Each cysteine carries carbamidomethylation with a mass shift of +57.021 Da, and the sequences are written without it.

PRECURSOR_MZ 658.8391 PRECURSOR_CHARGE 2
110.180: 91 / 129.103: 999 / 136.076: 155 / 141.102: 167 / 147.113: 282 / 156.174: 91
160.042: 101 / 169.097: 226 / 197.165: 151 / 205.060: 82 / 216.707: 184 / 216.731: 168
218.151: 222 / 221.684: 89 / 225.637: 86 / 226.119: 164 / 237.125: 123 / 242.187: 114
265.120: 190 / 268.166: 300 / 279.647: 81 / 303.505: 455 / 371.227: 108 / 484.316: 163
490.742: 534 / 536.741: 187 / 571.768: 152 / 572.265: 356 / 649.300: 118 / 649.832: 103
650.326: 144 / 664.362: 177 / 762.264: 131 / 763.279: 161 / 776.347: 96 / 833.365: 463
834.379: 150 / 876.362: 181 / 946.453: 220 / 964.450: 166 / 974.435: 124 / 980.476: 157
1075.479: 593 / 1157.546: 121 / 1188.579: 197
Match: KIEIGGEGGEEAK (almost certain)
Modifications: none; Mass error: +1.3 ppm; Cleavages seen: 7 of 12; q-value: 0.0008; Protein: RNA polymerase sigma factor SigA (rpoD, A0ABT6TIR4); Order not shown by the fragments: G6-E11
Fragment ions:
| m/z | ion |
|---|---|
| 129.10 | y1-H2O |
| 1075.48 | y11 |
| 833.37 | y9 |
| 572.27 | y6-H2O |
| 147.11 | y1 |
| 218.15 | y2 |
| 946.45 | y10 |
| 1188.58 | y12 |
| 484.32 | b4 |
| 650.33 | precursor-NH3++ |
| 242.19 | b2 |
| 371.23 | b3 |
| 649.83 | precursor-H2O++ |
| 776.35 | y8 |

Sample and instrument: The biological material was derived from Cohnella sp. Culture supernatants in LDS buffer, short NuPAGE run, in-gel trypsin digestion; nanoLC C18 110 min gradient on Q Exactive HF-X, positive DDA HCD; MaxQuant LFQ. The sample: strain: 56 VKM B-36720; genome: JAZDQE000000000; material: culture supernatant (secretome); extract: in-gel tryptic digest. The enzyme used for digestion was trypsin. The fragments were produced by HCD.